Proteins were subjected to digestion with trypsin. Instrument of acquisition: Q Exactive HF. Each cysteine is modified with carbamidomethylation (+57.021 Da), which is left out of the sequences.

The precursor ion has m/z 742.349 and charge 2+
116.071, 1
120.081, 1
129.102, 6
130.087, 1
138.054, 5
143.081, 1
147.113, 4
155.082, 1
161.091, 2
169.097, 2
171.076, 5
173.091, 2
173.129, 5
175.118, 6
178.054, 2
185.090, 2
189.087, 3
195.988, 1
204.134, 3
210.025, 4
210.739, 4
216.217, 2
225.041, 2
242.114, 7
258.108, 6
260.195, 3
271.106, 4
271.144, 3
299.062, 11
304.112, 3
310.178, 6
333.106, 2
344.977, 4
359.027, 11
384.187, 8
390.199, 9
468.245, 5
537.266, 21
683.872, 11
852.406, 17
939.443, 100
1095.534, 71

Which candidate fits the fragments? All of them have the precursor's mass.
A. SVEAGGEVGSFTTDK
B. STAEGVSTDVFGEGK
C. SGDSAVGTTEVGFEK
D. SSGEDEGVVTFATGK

B, STAEGVSTDVFGEGK. Matching the b and y ions to the spectrum gives 1 for A, 8 for B, 1 for C and 2 for D.

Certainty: 99%
Ions assigned: 120.081: immonium F; 129.102: y1-H2O; 130.087: y1-NH3; 147.113: y1; 155.082: TA-H2O internal; 161.091: a2; 171.076: b2-H2O; 173.091: TA internal; 189.087: b2; 204.134: y2; 242.114: b3-H2O; 258.108: AEG internal; 304.112: STD internal; 390.199: y4; 537.266: y5; 852.406: y8; 939.443: y9; 1095.534: y11